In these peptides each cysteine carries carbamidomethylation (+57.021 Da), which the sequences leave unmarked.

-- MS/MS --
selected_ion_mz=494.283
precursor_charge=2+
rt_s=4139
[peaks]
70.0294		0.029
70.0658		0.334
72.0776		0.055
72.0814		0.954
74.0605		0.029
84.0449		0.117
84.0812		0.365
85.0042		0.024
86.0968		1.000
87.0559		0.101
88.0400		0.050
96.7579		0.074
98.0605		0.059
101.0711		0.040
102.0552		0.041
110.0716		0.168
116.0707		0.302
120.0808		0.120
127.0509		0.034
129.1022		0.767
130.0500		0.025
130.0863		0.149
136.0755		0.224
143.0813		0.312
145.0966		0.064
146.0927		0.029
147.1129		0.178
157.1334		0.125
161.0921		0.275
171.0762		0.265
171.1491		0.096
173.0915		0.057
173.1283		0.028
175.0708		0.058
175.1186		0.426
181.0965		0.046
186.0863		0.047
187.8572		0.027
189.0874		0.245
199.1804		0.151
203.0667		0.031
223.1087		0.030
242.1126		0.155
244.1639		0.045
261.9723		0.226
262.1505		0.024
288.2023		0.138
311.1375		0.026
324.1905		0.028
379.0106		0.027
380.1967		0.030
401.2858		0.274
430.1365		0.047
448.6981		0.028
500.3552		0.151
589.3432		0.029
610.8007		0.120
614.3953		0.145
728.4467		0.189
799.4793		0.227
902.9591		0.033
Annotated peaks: 175.1186 = y1 +R, 288.2023 = y2 +I, 401.2858 = y3 +I, 500.3552 = y4 +V, 614.3953 = y5 +N, 728.4467 = y6 +N, 799.4793 = y7 +A, 189.0874 = b2 +ST, 171.0762 = b2-H2O, 242.1126 = b3-H2O, 161.0921 = a2, 145.0966 = internal TA-CO, 173.0915 = internal TA, 186.0863 = internal AN, 72.0814 = immonium V, 74.0605 = immonium T, 86.0968 = immonium L/I, 87.0559 = immonium N
Sequences that fit:
1. STANNVIIR, 99%
Molecular formula: C41H74N14O14
Monoisotopic mass: 986.5509 Da
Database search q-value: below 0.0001
Observed mass: 986.551 Da
Stretches of unproven order: S1-T2

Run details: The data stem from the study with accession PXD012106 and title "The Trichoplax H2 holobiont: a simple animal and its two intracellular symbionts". The specimen is from Trichoplax sp. H2. Protein digestion was performed with trypsin. Acquired on Q Exactive with HCD.